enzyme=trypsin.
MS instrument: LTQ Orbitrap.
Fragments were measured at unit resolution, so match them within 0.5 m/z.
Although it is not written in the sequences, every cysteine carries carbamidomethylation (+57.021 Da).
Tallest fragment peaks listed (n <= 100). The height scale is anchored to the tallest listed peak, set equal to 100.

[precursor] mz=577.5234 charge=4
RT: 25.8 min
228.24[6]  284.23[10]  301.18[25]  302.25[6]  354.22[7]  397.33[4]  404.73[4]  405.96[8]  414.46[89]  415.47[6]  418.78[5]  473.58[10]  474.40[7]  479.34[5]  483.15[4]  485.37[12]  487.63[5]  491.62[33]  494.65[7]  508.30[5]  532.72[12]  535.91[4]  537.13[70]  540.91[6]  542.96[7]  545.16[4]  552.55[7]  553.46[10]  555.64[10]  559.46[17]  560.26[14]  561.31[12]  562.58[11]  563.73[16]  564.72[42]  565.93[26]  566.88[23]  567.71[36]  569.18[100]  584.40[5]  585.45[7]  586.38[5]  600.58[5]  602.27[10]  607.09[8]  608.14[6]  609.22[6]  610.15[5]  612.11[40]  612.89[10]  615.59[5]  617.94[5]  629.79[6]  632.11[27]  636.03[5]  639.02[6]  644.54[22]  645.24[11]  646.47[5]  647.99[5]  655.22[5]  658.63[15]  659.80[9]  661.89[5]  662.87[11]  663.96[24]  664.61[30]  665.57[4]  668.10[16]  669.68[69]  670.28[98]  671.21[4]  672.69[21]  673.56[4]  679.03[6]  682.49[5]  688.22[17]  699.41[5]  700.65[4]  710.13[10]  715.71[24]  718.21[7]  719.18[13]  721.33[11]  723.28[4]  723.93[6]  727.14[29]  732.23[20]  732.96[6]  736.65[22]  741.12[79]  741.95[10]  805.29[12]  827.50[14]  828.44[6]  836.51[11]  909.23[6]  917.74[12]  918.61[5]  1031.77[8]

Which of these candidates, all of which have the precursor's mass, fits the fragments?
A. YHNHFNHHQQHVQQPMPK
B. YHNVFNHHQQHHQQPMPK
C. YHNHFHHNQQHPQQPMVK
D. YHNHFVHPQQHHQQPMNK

Select C (YHNHFHHNQQHPQQPMVK). A count of matched b and y ions gives 25 for A, 13 for B, 33 for C and 16 for D.

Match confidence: very high, 99%
Annotated peaks: y7^2 = 414.46 | b11^2 = 741.12 | y13^3 = 537.13 | y16^3 = 669.68 | b14^3 = 612.11 | y12^3 = 491.62 | b2 = 301.18 | b15^3 = 644.54 | y12^2 = 736.65 | b10^2 = 672.69 | b16^3 = 688.22 | y11^2 = 668.10 | y7 = 827.50 | b14^2 = 917.74 | y13^2 = 805.29 | b6 = 836.51 | b17^3 = 721.33 | y5 = 602.27 | y7 13C = 828.44 | b5 = 699.41